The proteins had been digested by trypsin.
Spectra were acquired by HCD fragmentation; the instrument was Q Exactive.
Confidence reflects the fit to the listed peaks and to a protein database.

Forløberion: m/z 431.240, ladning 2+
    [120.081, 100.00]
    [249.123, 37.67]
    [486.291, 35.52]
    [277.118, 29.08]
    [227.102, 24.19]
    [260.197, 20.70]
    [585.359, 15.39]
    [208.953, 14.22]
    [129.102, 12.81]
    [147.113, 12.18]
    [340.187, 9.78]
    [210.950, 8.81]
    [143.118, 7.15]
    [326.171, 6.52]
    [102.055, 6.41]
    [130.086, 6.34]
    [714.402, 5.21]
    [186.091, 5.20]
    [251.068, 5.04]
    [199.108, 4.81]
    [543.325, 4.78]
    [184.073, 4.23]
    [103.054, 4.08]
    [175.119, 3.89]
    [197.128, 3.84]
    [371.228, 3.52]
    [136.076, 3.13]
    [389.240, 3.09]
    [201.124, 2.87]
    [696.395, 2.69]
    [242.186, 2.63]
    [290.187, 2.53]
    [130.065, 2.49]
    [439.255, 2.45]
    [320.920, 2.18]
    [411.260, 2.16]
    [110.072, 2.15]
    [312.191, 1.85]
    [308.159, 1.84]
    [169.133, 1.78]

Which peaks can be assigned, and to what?
immonium F	120.081
a2	249.123
y4	486.291
b2	277.118
internal PE	227.102
y2	260.197
y5	585.359
y1-18	129.102
y1	147.113
internal PEI	340.187
internal EVP	326.171
immonium E	102.055
y1-17	130.086
y6	714.402
internal PE-28	199.108
internal VP	197.128
y3-18	371.228
y3	389.240
y6-18	696.395
y2-18	242.186
internal VPEI	439.255
internal EVP-18	308.159
internal VP-28	169.133

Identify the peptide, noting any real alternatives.
1. FEVPEIK (high)

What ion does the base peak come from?
m/z 120.081 = immonium F; the immonium ion of phenylalanine.